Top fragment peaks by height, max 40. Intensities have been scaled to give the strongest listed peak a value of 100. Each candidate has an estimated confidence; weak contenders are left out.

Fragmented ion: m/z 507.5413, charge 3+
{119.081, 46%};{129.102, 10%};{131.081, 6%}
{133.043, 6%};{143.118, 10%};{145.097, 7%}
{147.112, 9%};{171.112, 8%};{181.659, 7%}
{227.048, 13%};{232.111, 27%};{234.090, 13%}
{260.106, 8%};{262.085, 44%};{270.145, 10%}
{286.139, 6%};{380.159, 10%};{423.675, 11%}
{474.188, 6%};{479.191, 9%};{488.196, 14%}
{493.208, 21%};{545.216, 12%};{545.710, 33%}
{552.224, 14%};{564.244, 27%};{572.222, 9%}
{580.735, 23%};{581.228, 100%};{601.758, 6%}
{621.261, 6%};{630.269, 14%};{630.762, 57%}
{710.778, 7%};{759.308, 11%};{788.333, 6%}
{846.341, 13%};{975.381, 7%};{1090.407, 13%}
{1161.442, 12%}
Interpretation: TC[Carbamidomethyl]VADE[Carbamidomethyl]SHAGC[Carbamidomethyl]EK
Posterior probability: 40%
Lower-ranked matches: TC[Carbamidomethyl]VAD[Carbamidomethyl]ESHAGC[Carbamidomethyl]EK (30%); anything else (30%)
The fragments leave the site open.
Matched peaks for the leading candidate:
{119.081, 46%} = ?;{129.102, 10%} = y1-18;{131.081, 6%} = ?
{133.043, 6%} = imm C(cam);{143.118, 10%} = ?;{145.097, 7%} = ?
{147.112, 9%} = y1;{171.112, 8%} = ?;{181.659, 7%} = ?
{227.048, 13%} = ?;{232.111, 27%} = ?;{234.090, 13%} = a2
{260.106, 8%} = ?;{262.085, 44%} = b2;{270.145, 10%} = ?
{286.139, 6%} = int. VAD;{380.159, 10%} = ?;{423.675, 11%} = ?
{474.188, 6%} = ?;{479.191, 9%} = b8^2;{488.196, 14%} = ?
{493.208, 21%} = y4;{545.216, 12%} = y9^2;{545.710, 33%} = ?
{552.224, 14%} = ?;{564.244, 27%} = y5;{572.222, 9%} = y10-17^2
{580.735, 23%} = y10^2;{581.228, 100%} = ?;{601.758, 6%} = ?
{621.261, 6%} = y11-18^2;{630.269, 14%} = y11^2;{630.762, 57%} = ?
{710.778, 7%} = ?;{759.308, 11%} = ?;{788.333, 6%} = y7
{846.341, 13%} = ?;{975.381, 7%} = ?;{1090.407, 13%} = ?
{1161.442, 12%} = ?

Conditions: The material is from Mus musculus. Conditions of this sample: material: keratinocytes; genotype: Cre-inducible TurboID-MAP3K1 transgenic. Proteolytic enzyme: trypsin. Tandem mass spectra were obtained on Orbitrap Eclipse by means of HCD fragmentation.